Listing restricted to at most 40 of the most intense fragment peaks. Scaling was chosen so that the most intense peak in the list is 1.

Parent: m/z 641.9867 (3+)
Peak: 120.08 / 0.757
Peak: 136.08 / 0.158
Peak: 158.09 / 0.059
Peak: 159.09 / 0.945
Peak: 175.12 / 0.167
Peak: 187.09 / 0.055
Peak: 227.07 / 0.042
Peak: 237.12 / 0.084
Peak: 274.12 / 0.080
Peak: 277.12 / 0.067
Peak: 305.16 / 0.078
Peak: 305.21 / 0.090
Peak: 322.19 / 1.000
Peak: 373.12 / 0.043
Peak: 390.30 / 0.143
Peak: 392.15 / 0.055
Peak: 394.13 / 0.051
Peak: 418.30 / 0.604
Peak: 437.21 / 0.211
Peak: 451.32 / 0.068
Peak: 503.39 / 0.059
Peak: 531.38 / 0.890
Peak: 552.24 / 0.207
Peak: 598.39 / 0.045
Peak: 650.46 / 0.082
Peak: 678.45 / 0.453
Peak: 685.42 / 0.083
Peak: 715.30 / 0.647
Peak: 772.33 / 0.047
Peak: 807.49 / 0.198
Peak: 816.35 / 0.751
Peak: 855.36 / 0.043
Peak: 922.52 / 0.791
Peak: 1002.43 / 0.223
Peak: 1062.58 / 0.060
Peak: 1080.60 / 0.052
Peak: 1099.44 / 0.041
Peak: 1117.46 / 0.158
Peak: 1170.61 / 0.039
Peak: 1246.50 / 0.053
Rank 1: [+304.2071]-LLFEDWTYDDFR (confidence 0.99)
Modified residues: a TMTpro tag on the N-terminus | Molecular formula: C85[13C]7H127N17[15N]2O26 | Calculated mass: 1922.9375 Da | Precursor error: +0.4 ppm | Bonds covered: 11 of 11 | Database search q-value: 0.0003 | From protein: Chitinase domain-containing protein 1 (Chid1, A0JPQ9) | Location: 150-161 | Organism: Rattus norvegicus | Observed mass: 1922.938 Da | Residues whose order the peaks leave open: none
Annotation: y1+ = 175.12, y2+ = 322.19, y3+ = 437.21, y4+ = 552.24, y5+ = 715.30, y6+ = 816.35, y7+ = 1002.43, y8+ = 1117.46, y9+ = 1246.50, b1+ = 418.30, b2+ = 531.38, b3+ = 678.45, b4+ = 807.49, b5+ = 922.52, y1-NH3+ = 158.09, y2-NH3+ = 305.16, y8-H2O+ = 1099.44, a1+ = 390.30, a2+ = 503.39, a3+ = 650.46, internal FE = 277.12, internal FED = 392.15, internal YDD = 394.13, immonium F = 120.08, immonium Y = 136.08, immonium W = 159.09, intact tag = 305.21

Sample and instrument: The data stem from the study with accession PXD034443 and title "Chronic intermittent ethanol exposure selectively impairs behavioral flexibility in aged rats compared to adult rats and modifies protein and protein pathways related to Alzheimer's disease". Organism of origin: Rattus norvegicus. Experimental condition: material: hippocampus; time: aged (70 weeks old at start); tmt mix: ethanol gavage and water gavage rats; fraction: 2. For digestion, trypsin was used. Note that the instrument was Q Exactive HF.